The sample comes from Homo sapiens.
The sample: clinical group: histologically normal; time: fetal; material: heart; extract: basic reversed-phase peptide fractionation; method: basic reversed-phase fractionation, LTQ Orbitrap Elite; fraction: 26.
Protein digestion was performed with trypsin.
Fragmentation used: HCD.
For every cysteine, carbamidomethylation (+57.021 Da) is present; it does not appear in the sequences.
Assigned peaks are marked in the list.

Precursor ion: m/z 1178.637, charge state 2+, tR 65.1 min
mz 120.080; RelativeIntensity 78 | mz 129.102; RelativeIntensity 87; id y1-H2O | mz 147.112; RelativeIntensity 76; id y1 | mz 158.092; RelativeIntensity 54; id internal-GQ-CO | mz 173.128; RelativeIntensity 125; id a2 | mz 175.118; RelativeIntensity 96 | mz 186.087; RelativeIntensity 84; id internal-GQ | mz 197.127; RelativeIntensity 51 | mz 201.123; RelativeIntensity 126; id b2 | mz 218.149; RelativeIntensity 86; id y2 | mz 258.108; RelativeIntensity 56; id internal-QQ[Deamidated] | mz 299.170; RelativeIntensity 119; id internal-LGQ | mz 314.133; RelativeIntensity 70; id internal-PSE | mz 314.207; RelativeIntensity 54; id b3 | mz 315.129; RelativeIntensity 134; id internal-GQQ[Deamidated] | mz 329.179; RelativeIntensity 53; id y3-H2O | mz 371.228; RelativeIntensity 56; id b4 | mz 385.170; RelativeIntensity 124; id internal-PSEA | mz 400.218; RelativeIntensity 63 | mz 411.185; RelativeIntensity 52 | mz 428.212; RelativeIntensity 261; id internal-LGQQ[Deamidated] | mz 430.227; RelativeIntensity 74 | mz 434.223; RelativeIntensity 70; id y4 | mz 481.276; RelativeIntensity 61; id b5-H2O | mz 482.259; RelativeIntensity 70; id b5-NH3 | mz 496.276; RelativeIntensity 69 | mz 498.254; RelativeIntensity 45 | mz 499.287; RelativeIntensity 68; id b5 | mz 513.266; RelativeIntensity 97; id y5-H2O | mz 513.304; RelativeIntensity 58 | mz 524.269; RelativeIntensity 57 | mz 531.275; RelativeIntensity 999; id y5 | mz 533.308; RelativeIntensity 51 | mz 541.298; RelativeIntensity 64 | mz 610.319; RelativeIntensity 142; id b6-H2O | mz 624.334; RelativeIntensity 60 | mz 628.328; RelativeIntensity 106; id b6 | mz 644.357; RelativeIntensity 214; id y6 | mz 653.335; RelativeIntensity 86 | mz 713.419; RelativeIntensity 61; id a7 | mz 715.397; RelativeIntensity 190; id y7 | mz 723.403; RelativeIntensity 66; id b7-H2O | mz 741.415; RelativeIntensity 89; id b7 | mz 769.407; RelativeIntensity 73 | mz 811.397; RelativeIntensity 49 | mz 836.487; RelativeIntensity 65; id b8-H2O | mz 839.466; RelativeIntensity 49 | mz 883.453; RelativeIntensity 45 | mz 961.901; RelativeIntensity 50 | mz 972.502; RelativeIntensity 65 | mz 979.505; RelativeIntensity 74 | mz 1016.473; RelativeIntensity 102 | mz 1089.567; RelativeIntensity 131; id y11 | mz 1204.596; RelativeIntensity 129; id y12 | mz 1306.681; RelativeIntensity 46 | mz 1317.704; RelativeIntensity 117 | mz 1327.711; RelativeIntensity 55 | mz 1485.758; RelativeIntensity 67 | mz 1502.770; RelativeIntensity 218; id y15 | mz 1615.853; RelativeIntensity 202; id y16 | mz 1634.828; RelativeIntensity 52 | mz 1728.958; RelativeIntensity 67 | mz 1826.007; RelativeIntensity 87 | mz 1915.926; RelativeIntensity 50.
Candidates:
* TVLGQQ[Deamidated]ILGQLDSSSLALPSEAK - 98%
Intensity explained: 70%; Backbone bonds with an ion: 15 of 22; From protein: Plakophilin-2 (PKP2, Q99959); Residues: 15-37; Organism: Homo sapiens; Precursor neutral mass: 2355.259 Da